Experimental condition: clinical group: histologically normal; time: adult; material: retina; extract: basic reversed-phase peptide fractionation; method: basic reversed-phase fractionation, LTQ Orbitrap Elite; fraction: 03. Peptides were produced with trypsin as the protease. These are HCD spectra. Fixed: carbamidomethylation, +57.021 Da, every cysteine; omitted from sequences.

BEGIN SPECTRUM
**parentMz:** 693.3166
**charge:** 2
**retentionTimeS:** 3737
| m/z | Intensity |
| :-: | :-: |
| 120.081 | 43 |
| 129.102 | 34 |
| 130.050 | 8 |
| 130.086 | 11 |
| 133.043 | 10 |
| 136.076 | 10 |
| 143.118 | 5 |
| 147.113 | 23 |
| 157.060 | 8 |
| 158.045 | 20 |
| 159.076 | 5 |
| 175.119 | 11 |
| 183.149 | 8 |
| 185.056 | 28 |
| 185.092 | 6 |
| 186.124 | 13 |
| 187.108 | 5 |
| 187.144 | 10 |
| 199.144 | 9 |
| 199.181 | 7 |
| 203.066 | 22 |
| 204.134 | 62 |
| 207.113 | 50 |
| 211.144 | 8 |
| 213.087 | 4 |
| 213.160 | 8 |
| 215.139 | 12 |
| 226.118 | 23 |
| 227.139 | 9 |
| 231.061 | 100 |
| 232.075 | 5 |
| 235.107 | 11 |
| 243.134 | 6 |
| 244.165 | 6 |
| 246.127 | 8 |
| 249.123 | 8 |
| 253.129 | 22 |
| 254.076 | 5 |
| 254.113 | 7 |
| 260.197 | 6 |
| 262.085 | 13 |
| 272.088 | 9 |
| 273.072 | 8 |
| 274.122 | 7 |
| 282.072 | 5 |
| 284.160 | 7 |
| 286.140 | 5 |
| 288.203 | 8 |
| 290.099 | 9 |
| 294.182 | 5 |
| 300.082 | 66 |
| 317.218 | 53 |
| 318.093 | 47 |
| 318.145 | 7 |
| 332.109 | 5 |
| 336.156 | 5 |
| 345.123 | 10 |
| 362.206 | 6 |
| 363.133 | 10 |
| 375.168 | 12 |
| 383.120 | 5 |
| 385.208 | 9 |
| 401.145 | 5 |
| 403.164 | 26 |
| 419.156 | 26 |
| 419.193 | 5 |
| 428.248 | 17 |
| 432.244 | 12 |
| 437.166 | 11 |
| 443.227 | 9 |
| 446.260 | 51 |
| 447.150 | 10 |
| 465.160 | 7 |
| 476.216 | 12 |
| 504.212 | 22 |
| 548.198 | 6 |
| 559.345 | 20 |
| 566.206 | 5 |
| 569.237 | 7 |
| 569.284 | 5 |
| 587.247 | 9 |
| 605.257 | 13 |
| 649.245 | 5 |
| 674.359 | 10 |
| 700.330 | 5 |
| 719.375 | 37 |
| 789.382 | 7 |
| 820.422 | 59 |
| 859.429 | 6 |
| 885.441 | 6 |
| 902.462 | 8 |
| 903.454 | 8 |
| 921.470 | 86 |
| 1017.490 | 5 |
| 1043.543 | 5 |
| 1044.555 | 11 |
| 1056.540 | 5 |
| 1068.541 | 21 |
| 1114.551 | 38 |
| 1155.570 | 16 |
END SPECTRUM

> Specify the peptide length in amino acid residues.
12 residues.

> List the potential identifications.
N[Deamidated]DSFTTCIELGK (secure, 99%)

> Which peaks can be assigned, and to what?
120.081 [imm(F)], 129.102 [y1-H2O], 130.086 [y1-NH3], 133.043 [imm(C(cam))], 147.113 [y1], 186.124 [y2-H2O], 187.108 [y2-NH3], 203.066 [a2], 204.134 [y2], 207.113 [SF-CO internal], 215.139 [IE-CO internal], 231.061 [b2], 235.107 [SF internal], 243.134 [IE internal], 246.127 [CI-CO internal], 249.123 [FT internal], 262.085 [TC internal], 274.122 [CI internal], 290.099 [a3], 300.082 [b3-H2O], 317.218 [y3], 318.093 [b3], 318.145 [SFT-H2O internal], 336.156 [SFT internal], 345.123 [TTC-H2O internal], 363.133 [TTC internal], 375.168 [TCI internal], 403.164 [CIE internal], 428.248 [y4-H2O], 437.166 [a4], 446.260 [y4], 447.150 [b4-H2O], 465.160 [b4], 476.216 [TTCI internal], 504.212 [TCIE internal], 548.198 [b5-H2O], 559.345 [y5], 566.206 [b5], 569.284 [y10-H2O++], 649.245 [b6-H2O], 719.375 [y6], 820.422 [y7], 903.454 [y8-H2O], 921.470 [y8], 1068.541 [y9], 1155.570 [y10]

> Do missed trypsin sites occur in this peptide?
The peptide contains none.

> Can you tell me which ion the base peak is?
What appears at m/z 231.061 is b2, namely the first 2 residues (ND), charge 1+.

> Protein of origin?
Spectrin beta chain, non-erythrocytic 1 (SPTBN1, Q01082), residues 1964 to 1975.